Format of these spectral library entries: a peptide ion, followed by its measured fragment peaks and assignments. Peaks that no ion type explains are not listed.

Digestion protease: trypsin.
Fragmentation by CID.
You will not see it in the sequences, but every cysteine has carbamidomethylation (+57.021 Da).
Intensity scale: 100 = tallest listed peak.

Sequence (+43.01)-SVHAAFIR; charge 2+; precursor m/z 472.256
> 72.08	51 immonium V
> 86.10	34 immonium L/I
> 110.07	61 immonium H
> 120.08	46 immonium F
> 131.04	47 b1
> 175.12	25 y1
> 209.10	28 int(HA)
> 339.18	58 a3
> 357.70	78 y6(2+)
> 367.17	12 b3
> 407.23	55 y7(2+)
> 438.21	18 b4
> 463.26	27 parent-18(2+)
> 463.75	28 parent-17(2+)
> 506.31	43 y4
> 577.34	100 y5
> 714.40	56 y6
ID confidence: 0.85